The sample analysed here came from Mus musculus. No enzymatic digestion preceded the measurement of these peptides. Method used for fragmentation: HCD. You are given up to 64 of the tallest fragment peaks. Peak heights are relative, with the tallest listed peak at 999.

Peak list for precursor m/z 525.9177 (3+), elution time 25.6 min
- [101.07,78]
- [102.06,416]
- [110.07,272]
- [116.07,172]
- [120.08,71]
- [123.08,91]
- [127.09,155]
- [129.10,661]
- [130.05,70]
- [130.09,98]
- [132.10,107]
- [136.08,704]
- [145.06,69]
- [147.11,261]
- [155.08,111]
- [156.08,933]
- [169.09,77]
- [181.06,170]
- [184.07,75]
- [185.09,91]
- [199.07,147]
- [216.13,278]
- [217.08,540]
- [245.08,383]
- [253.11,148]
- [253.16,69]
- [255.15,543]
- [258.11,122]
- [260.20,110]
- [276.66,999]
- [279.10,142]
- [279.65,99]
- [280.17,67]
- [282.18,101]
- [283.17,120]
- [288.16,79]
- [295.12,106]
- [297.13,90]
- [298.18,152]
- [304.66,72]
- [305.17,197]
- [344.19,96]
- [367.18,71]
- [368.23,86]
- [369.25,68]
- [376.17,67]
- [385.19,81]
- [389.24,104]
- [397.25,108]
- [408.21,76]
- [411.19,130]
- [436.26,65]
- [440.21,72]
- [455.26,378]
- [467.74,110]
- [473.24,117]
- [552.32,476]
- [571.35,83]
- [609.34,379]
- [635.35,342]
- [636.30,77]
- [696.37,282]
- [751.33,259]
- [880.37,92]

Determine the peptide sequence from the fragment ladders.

The precursor is at m/z 525.9177, its charge is 3+, and its neutral mass is 1574.731 Da.

We read the y series from the C-terminus, starting from water plus a proton (19.018):
y1 156.08: +137.06 = H
y2 255.15: +99.07 = V
y3 368.23: +113.08 = L/I
y4 455.26: +87.03 = S
y5 552.32: +97.06 = P
y6 609.34: +57.02 = G
y7 696.37: +87.03 = S
Gap from the last y ion to MH+: 879.37 = a gap that this step does not resolve

b series | from N-terminus | start H+ (1.007):
b2 216.13: +215.12 = a gap, perhaps K + S
b3 344.19: +128.06 = Q
b4 473.24: +129.05 = E
b5 636.30: +163.06 = Y
b6 751.33: +115.03 = D
b7 880.37: +129.04 = E

From these steps alone: [215.12 Da]QEYDESGPSLVH. Any L could be I.

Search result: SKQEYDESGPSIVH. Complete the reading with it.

Gap 215.12 -> SK (215.127)
Calculated mass 1574.721 Da; observed 1574.731 Da.

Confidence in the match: very strong
Fragment ions: 276.66 y5++, 156.08 y1, 136.08 immonium Y, 255.15 y2, 217.08 int(ES), 552.32 y5, 102.06 immonium E, 245.08 int(DE), 609.34 y6, 455.26 y4, 696.37 y7, 216.13 b2, 110.07 immonium H, 751.33 b6, 305.17 y6++, 127.09 int(GP-CO), 298.18 int(PSI), 199.07 int(ES-H2O), 279.10 int(YD), 258.11 int(QE), 473.24 b4, 155.08 int(GP), 397.25 int(PSIV), 344.19 b3, 880.37 b7, 185.09 int(PS), 368.23 y3, 101.07 immonium Q, 636.30 b5, 145.06 int(SG), 280.17 int(PSI-H2O), 376.17 b6++